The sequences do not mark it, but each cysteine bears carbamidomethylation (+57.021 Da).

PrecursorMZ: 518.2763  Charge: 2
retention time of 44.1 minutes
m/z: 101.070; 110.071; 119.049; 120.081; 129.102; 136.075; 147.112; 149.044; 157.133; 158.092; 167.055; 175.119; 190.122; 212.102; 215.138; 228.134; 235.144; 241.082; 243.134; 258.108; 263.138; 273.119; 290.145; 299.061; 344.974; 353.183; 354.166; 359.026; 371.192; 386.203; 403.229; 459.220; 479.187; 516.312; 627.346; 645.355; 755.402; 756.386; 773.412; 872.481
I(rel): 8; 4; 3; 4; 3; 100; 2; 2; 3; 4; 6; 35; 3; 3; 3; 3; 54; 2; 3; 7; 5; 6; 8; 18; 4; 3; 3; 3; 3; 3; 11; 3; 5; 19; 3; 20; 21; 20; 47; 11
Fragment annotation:
175.119,y1
290.145,y2
403.229,y3
516.312,y4
645.355,y5
773.412,y6
872.481,y7
263.138,b2
158.092,y1-NH3
273.119,y2-NH3
386.203,y3-NH3
627.346,y5-H2O
755.402,y6-H2O
756.386,y6-NH3
235.144,a2
215.138,int EL-CO
228.134,int VQ
243.134,int EL
258.108,int QE
353.183,int QEL-H2O
371.192,int QEL
101.070,Imm-Q
136.075,Imm-Y
Rank 1: YVQELLDR, confident
Modifications: none; Chemical formula: C46H74N12O15; Calculated mass: 1034.5397 Da; Error: -1.6 ppm; Bonds covered: 7 of 7; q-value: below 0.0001; From protein: Uncharacterized protein (HMPREF9195_01499, A0AA87TEI0); Observed mass: 1034.538 Da; Stretches of unproven order: none

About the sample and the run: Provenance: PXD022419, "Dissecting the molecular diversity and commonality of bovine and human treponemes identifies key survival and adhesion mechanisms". Conditions of this sample: material: cell pellet. Digest: trypsin. Instrument = Q Exactive.